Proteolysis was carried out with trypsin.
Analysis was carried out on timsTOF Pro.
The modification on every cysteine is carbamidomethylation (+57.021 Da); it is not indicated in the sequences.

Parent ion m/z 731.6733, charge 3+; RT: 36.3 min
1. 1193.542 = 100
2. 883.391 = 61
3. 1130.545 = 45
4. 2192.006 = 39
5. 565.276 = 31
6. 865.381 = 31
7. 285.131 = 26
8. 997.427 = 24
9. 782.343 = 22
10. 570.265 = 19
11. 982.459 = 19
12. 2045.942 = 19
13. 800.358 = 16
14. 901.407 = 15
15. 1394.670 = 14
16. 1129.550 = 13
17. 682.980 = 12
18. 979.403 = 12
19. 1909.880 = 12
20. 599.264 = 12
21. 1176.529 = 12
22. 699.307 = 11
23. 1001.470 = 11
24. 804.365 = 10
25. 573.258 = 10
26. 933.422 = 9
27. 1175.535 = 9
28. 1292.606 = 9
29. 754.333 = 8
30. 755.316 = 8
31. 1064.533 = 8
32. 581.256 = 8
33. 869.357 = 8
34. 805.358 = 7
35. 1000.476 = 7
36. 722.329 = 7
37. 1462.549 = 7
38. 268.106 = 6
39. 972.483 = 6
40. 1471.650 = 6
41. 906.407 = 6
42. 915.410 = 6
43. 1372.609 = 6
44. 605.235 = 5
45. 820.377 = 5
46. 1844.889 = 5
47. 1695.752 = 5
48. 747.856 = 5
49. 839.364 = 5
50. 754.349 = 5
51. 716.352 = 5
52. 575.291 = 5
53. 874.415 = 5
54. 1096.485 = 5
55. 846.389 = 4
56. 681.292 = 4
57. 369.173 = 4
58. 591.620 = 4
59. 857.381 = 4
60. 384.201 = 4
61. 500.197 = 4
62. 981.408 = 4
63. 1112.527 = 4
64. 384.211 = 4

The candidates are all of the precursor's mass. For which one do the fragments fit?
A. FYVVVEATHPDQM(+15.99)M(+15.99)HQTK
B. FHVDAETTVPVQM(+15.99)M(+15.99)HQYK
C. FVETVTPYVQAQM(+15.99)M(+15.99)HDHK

B
Count of matched b and y ions: 1 for A, 16 for B and 2 for C.

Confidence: near certain
Peak assignments: 1193.542: y9 | 883.391: b8-18 | 285.131: b2 | 997.427: y7 | 782.343: b7-18 | 570.265: b5 | 982.459: b9-18 | 2045.942: y17 | 800.358: b7 | 901.407: b8 | 1129.550: y9-64 | 1176.529: y9-17 | 699.307: b6 | 933.422: b16-18^2+ | 1292.606: y10 | 869.357: y6 | 805.358: y6-64 | 1000.476: b9 | 722.329: y5 | 1844.889: y16-64 | 747.856: y12^2+ | 575.291: y4 | 1096.485: y8 | 681.292: b6-18 | 384.201: b3